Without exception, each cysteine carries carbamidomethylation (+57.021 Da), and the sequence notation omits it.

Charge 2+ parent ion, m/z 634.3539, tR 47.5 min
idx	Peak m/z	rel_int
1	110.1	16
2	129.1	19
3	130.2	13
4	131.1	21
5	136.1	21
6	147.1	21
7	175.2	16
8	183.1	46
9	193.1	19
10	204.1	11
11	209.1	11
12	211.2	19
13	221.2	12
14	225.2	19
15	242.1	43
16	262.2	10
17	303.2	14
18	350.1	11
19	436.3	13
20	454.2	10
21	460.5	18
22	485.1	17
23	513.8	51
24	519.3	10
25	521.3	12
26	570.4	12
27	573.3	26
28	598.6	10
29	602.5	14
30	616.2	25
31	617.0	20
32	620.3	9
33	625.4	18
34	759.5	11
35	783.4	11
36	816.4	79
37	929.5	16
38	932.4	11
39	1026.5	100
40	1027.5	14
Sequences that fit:
1) IQPIGGEPTTVR, confident
Mods: none; Calculated mass: 1266.6932 Da; Source protein: Putative DNA-directed RNA polymerase beta subunit 5 (SPN3US_0241, G5DEY4); Location: 501-512; Order not fixed by the main ion series: I1-Q2, G6-E7, P8-V11
Peak identities:
mz,ion
175.2,y1
573.3,y5
759.5,y7
816.4,y8
929.5,y9
1026.5,y10
513.8,y10++
242.1,b2
225.2,b2-NH3
625.4,precursor-H2O++
1027.5,y10 13C

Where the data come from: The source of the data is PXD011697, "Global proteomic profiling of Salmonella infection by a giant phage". Sample organism: Salmonella phage SPN3US. Conditions of this sample: material: cells; medium: M9CA medium with glucose. Digestion: trypsin. Instrument = Orbitrap Fusion Lumos. Fragment tolerance: 0.5 m/z.